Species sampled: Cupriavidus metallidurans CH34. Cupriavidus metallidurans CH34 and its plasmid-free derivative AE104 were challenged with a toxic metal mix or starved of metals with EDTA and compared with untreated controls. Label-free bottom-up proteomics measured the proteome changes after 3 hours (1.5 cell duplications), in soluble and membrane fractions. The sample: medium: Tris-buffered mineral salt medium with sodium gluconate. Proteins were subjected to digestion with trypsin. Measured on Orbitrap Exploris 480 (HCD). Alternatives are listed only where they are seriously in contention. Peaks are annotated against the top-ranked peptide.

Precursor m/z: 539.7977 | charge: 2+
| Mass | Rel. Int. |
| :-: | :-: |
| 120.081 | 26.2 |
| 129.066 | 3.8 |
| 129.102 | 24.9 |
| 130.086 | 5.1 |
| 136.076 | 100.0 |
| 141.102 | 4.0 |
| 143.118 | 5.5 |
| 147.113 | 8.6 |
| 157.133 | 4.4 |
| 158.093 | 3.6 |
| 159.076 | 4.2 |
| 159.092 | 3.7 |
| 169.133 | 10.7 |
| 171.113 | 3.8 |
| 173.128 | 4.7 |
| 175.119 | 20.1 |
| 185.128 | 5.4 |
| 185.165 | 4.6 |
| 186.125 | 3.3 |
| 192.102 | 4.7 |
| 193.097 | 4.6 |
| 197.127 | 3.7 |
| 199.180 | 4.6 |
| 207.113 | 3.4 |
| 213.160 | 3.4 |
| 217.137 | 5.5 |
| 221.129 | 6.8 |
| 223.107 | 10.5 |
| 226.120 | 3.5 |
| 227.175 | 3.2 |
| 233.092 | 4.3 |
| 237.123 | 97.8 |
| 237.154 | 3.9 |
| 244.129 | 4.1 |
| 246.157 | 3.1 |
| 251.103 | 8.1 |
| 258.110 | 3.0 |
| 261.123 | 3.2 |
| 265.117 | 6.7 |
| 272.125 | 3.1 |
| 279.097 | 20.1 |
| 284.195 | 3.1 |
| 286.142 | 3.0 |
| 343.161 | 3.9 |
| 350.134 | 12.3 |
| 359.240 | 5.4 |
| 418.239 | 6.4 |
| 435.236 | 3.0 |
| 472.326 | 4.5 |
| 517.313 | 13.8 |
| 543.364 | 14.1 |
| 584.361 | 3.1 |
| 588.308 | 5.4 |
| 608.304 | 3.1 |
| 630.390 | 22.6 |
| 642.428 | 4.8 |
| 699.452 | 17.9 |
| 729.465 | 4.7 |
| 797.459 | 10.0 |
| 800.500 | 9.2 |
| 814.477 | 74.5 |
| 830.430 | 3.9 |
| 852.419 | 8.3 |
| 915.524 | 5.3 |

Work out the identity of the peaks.
136.076	Imm-Y
158.093	y1-NH3
175.119	y1
226.120	internal SVG-H2O
244.129	internal SVG
251.103	a2
279.097	b2
284.195	internal AVL
286.142	internal DAV
350.134	b3
418.239	y4
517.313	y5
630.390	y6
729.465	y7
800.500	y8
915.524	y9

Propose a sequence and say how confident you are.
YDAVLVSVGR
Estimated confidence: 0.99

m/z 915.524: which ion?
mz=915.524; ion=y9; description=the last 9 residues (DAVLVSVGR), charge 1+

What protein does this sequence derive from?
Dihydrolipoyl dehydrogenase (lpdA, Q1LP41), residues 384 to 393.